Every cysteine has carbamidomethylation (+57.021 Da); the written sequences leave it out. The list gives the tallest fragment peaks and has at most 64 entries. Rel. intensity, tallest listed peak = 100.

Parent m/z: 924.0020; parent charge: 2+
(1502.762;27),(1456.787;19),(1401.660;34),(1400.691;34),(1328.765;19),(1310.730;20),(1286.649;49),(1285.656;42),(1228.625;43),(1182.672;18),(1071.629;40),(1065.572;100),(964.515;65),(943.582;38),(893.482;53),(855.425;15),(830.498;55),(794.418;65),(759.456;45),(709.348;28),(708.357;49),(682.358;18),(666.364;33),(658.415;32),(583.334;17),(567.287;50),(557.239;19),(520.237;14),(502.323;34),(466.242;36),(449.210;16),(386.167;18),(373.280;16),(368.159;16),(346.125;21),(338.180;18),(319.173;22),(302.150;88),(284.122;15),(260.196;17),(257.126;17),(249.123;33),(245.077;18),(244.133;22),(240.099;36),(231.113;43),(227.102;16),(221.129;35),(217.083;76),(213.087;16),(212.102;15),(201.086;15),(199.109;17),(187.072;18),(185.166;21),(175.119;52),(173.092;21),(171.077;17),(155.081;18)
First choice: FTAAEQQQLATGVELLK - confident, 99%
Modified residues: none
Chemical formula: C82H135N21O27
Monoisotopic mass: 1845.9836 Da
Matched intensity: 31%
Cleavages seen: 11 of 16
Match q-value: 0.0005
Observed mass: 1845.989 Da
Fragment ions:
mz,ion
302.15,b3-H2O
830.50,y8
759.46,y7
231.11,b2-H2O
1071.63,y10
943.58,y9
221.13,a2
502.32,y4
249.12,b2
658.42,y6
1310.73,y12-NH3
1456.79,y13
386.17,internal EQQ
1182.67,y11-NH3
260.20,y2
368.16,internal EQQ-H2O
373.28,y3
520.24,b5
Probably co-isolated: TDETDGYTAVQVTFGSR (2+, m/z 923.92): y1 175.12, b2 217.08, y3 319.17, b3 346.13, y4 466.24, y5 567.29, y7 794.42, y8 893.48, y9 964.52, y10 1065.57, y11 1228.63, y12 1285.66

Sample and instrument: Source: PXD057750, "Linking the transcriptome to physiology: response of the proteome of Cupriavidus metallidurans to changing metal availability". Sample origin: Cupriavidus metallidurans CH34. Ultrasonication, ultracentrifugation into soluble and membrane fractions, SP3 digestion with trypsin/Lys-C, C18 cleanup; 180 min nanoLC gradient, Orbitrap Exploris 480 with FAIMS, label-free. Recorded for this sample: medium: Tris-buffered mineral salt medium with sodium gluconate. Digest: trypsin. Acquisition: HCD on Orbitrap Exploris 480.